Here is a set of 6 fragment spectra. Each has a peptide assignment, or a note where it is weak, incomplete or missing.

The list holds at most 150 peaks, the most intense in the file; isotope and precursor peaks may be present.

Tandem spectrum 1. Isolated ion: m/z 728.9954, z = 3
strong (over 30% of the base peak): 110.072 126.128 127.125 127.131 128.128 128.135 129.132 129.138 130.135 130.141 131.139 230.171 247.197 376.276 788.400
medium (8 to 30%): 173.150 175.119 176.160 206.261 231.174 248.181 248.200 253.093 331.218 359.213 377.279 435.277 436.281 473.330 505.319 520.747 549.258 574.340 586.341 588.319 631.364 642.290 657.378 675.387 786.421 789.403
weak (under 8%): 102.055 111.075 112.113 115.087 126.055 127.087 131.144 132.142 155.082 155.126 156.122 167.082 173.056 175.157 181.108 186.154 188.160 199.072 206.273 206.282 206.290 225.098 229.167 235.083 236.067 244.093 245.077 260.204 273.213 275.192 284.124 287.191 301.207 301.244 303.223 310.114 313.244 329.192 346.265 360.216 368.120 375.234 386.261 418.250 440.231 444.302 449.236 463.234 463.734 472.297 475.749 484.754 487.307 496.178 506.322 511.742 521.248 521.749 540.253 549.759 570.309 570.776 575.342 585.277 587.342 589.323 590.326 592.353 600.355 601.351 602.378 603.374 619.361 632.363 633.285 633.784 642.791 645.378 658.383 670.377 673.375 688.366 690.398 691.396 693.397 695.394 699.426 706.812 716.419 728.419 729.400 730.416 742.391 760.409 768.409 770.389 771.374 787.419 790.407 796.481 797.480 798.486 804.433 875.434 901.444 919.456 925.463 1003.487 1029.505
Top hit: none found

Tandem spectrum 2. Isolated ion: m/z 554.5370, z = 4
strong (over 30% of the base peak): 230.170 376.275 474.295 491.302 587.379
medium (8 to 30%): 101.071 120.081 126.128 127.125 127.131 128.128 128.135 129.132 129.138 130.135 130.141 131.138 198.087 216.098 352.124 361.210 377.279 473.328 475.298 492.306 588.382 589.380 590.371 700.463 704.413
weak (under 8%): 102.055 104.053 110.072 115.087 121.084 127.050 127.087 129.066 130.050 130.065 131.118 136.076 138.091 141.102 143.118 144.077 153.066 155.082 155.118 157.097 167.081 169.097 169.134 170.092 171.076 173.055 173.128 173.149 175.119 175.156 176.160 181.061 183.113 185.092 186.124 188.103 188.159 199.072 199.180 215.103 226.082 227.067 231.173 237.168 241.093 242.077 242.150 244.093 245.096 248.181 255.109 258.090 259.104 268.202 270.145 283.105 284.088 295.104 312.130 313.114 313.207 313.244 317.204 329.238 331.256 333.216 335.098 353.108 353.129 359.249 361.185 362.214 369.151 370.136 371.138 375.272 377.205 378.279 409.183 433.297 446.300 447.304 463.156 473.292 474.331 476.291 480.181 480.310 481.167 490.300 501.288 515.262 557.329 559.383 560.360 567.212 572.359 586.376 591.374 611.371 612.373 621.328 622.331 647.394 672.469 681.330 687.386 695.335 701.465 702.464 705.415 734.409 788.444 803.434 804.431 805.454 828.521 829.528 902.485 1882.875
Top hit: [TMT6plex]-MILIQDGS[Phospho]QNTNVDK[TMT6plex] isolated at M+1
Confidence: very high
Elemental formula: C85[13C]8H159N22[15N]2O33PS
Monoisotopic mass: 2213.1169 Da
Explained intensity: 74%
Species: Homo sapiens
Ions assigned: 101.071 imm Q; 104.053 imm M; 126.128 tag reporter; 127.125 tag reporter; 127.131 tag reporter; 128.128 tag reporter; 128.135 tag reporter; 129.132 tag reporter; 129.138 tag reporter; 130.135 tag reporter; 130.141 tag reporter; 131.138 tag reporter; 173.055 int(DG); 188.103 int(NT-CO); 198.087 int(NT-H2O); 215.103 int(VD); 216.098 int(NT); 230.170 whole tag; 231.173 whole tag+i; 242.150 int(IQ); 244.093 int(QD); 245.096 int(QD)+i; 333.216 a1; 359.249 y1-NH3; 361.210 b1; 362.214 b1+i; 376.275 y1; 377.279 y1+i; 378.279 y1+2i; 446.300 a2; 447.304 a2+i; 473.292 y2-H2O; 474.295 b2; 475.298 b2+i; 491.302 y2; 492.306 y2+i; 559.383 a3; 572.359 y3-H2O; 587.379 b3; 588.382 b3+i; 589.380 b3+2i; 590.371 y3; 591.374 y3+i; 672.469 a4; 687.386 y4-NH3; 700.463 b4; 701.465 b4+i; 702.464 b4+2i; 704.413 y4; 705.415 y4+i; 805.454 y5; 828.521 b5; 829.528 b5+i; 902.485 y6-NH3

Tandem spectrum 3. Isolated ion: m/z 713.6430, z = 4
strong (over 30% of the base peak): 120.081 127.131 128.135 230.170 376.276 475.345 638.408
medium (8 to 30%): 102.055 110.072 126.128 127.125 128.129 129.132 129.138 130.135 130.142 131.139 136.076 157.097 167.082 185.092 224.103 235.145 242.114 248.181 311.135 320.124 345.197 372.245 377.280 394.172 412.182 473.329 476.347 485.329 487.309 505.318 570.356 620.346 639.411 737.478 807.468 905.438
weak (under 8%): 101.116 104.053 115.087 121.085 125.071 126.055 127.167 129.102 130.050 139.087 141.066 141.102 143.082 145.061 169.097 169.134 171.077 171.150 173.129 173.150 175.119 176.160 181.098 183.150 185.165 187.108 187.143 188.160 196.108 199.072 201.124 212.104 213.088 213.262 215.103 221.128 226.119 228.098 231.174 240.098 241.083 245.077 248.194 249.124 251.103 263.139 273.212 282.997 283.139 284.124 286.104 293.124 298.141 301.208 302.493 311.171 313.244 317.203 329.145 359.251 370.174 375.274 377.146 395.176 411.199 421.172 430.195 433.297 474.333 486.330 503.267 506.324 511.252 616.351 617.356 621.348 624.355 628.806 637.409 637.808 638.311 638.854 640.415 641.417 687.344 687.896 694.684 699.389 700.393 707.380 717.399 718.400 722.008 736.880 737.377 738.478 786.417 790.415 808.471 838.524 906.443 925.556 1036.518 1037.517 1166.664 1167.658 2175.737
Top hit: [TMT6plex]-SPRPAS[Phospho]PASNVVVLPSGSTVYVK[TMT6plex] isolated at M+1
Confidence: high
Also possible: [TMT6plex]-SPRPASPAS[Phospho]NVVVLPSGSTVYVK[TMT6plex] isolated at M+1 (very low)
Same sequence; the site is what is uncertain.
Elemental formula: C119[13C]8H211N30[15N]2O39P
Monoisotopic mass: 2849.5458 Da
Explained intensity: 61%
Species: Homo sapiens
Ions assigned for the leading candidate: 126.128 tag reporter; 127.125 tag reporter; 127.131 tag reporter; 128.129 tag reporter; 128.135 tag reporter; 129.132 tag reporter; 129.138 tag reporter; 130.135 tag reporter; 130.142 tag reporter; 131.139 tag reporter; 136.076 imm Y; 224.103 int(PSG-H2O); 230.170 whole tag; 231.174 whole tag+i; 242.114 int(PSG); 317.203 b1; 329.145 int(PSGS); 359.251 y1-NH3; 370.174 int(PASN); 376.276 y1; 377.280 y1+i; 430.195 int(PSGST); 475.345 y2; 476.347 y2+i; 570.356 b3; 628.806 b10-H2O²⁺; 637.808 b10²⁺; 638.311 b10²⁺+i; 638.408 y3; 639.411 y3+i; 640.415 y3+2i; 641.417 y3+3i; 687.344 b11²⁺; 687.896 b12-H3PO4²⁺; 736.880 b12²⁺; 737.377 b12²⁺+i; 737.478 y4; 738.478 y4+i; 786.417 b13²⁺; 807.468 b6-H3PO4; 808.471 b6-H3PO4+i; 838.524 y5; 905.438 b6; 906.443 b6+i; 925.556 y6; 1166.664 y9; 1167.658 y9+i

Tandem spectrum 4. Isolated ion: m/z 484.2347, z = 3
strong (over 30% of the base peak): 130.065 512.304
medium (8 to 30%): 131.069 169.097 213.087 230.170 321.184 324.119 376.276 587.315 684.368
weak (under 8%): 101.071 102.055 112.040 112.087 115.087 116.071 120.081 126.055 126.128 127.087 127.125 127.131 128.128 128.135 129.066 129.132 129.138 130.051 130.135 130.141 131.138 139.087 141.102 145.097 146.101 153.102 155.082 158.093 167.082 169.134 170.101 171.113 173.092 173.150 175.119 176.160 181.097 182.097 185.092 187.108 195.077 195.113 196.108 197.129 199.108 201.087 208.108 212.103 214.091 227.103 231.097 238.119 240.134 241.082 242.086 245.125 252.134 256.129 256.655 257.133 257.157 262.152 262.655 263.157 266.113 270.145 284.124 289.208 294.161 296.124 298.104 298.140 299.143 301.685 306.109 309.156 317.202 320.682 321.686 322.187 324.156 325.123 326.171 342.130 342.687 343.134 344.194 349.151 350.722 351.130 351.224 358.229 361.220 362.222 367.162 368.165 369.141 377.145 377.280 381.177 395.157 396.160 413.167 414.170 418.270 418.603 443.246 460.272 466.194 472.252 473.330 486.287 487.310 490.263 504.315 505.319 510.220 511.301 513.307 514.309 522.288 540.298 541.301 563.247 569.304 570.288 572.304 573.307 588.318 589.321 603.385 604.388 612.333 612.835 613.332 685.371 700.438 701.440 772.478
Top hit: [TMT6plex]-SWS[Phospho]PPPEVSR
Confidence: very high
Elemental formula: C59[13C]4H97N15[15N]O21P
Monoisotopic mass: 1449.6856 Da
Precursor error: -2.3 ppm
Explained intensity: 24%
Species: Homo sapiens
Ions assigned: 102.055 imm E; 112.087 imm R-NH3; 126.128 tag reporter; 127.125 tag reporter; 127.131 tag reporter; 128.128 tag reporter; 128.135 tag reporter; 129.132 tag reporter; 129.138 tag reporter; 130.135 tag reporter; 130.141 tag reporter; 131.138 tag reporter; 158.093 y1-NH3; 175.119 y1; 230.170 whole tag; 245.125 y2-NH3; 262.152 y2; 289.208 a1; 294.161 y5²⁺; 317.202 b1; 342.687 y6²⁺; 344.194 y3-NH3; 361.220 y3; 362.222 y3+i; 472.252 y4-H2O; 490.263 y4; 569.304 y5-H2O; 570.288 y5-NH3; 572.304 b3-H3PO4; 573.307 b3-H3PO4+i; 587.315 y5; 588.318 y5+i; 589.321 y5+2i; 684.368 y6; 685.371 y6+i

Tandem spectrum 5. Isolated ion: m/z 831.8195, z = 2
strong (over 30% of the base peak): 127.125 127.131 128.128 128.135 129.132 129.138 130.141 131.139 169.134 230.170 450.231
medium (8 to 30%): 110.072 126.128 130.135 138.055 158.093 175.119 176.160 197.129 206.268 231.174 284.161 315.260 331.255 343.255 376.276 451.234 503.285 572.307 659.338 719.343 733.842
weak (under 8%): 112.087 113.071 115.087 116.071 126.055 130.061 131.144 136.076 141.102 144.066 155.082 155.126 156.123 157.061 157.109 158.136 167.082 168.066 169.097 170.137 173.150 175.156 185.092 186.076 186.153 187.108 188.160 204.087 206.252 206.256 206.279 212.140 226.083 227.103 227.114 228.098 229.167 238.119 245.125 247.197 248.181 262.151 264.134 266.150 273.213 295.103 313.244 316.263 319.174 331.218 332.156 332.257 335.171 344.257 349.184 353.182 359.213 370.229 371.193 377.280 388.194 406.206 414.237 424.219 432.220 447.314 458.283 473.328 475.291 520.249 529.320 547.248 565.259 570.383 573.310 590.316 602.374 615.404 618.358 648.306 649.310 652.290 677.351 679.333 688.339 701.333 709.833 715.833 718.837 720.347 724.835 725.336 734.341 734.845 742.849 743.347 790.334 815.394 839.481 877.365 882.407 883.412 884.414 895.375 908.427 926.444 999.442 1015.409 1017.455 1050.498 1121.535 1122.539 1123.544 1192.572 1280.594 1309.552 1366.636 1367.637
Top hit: [TMT6plex]-LC[Carbamidomethyl]S[Phospho]SSS[Phospho]SDTSSR
Confidence: low
Also possible: [TMT6plex]-LC[Carbamidomethyl]S[Phospho]SS[Phospho]SSDTSSR (very low); [TMT6plex]-LC[Carbamidomethyl]SSS[Phospho]S[Phospho]SDTSSR (very low); [TMT6plex]-LC[Carbamidomethyl]SS[Phospho]SS[Phospho]SDTSSR (very low)
Same sequence; the site is what is uncertain.
Species: Homo sapiens
Ions assigned for the leading candidate: 112.087 imm R-NH3; 126.128 tag reporter; 127.125 tag reporter; 127.131 tag reporter; 128.128 tag reporter; 128.135 tag reporter; 129.132 tag reporter; 129.138 tag reporter; 130.135 tag reporter; 130.141 tag reporter; 131.139 tag reporter; 131.144 tag reporter; 157.109 y1-H2O; 158.093 y1-NH3; 175.119 y1; 230.170 whole tag; 231.174 whole tag+i; 245.125 y2-NH3; 262.151 y2; 315.260 a1; 316.263 a1+i; 332.156 y3-NH3; 343.255 b1; 344.257 b1+i; 349.184 y3; 432.220 y4-H2O; 450.231 y4; 451.234 y4+i; 475.291 a2; 503.285 b2; 547.248 y5-H2O; 565.259 y5; 572.307 b3-H3PO4; 573.310 b3-H3PO4+i; 652.290 y6; 659.338 b4-H3PO4; 895.375 y9-H3PO4

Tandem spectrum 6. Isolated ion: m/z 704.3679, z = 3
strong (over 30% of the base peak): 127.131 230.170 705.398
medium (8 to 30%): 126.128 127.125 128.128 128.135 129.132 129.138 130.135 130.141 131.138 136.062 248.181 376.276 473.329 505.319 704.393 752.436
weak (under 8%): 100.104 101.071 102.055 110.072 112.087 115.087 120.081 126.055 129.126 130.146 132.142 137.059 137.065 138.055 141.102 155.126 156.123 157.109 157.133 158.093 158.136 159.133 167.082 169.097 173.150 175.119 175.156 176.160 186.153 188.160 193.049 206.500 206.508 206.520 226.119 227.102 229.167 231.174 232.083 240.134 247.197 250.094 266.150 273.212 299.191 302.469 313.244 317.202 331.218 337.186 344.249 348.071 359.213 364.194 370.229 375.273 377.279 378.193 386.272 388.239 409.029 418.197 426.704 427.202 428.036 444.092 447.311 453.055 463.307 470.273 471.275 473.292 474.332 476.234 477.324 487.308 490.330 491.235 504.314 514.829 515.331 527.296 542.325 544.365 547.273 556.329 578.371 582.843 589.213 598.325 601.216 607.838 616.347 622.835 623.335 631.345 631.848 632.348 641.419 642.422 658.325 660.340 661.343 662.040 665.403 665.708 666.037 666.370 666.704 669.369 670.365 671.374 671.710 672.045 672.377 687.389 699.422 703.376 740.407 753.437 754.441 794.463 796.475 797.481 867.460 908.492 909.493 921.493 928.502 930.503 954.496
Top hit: [TMT6plex]-RSS[Phospho]RLFTSDSSTTK[TMT6plex]
Confidence: very low
Also possible: [TMT6plex]-RSSRLFT[Phospho]SDSSTTK[TMT6plex] (very low); [TMT6plex]-RSSRLFTS[Phospho]DSSTTK[TMT6plex] (very low); [TMT6plex]-RS[Phospho]SRLFTSDSSTTK[TMT6plex] (very low)
Same sequence; the site is what is uncertain.
Species: Homo sapiens
Ions assigned for the leading candidate: 112.087 imm R-NH3; 120.081 imm F; 126.128 tag reporter; 127.125 tag reporter; 127.131 tag reporter; 128.128 tag reporter; 128.135 tag reporter; 129.126 tag reporter; 129.132 tag reporter; 129.138 tag reporter; 130.135 tag reporter; 130.141 tag reporter; 130.146 tag reporter; 131.138 tag reporter; 132.142 tag reporter+i; 230.170 whole tag; 231.174 whole tag+i; 376.276 y1; 377.279 y1+i; 386.272 b1; 477.324 y2; 542.325 b3-H3PO4; 578.371 y3; 631.345 b9-H3PO4²⁺; 631.848 b9-H3PO4²⁺+i; 632.348 b9-H3PO4²⁺+2i; 665.403 y4; 671.710 prec-H3PO4³⁺; 672.045 prec-H3PO4³⁺+i; 672.377 prec-H3PO4³⁺+2i; 752.436 y5; 753.437 y5+i; 754.441 y5+2i; 867.460 y6; 909.493 b5; 954.496 y7

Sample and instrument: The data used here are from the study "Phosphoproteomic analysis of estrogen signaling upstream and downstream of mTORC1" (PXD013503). Taxonomy: Homo sapiens. Cells digested with trypsin, TMT-labelled, phosphopeptide-enriched and fractionated; LC-MS/MS on a Q Exactive. MS used: Q Exactive.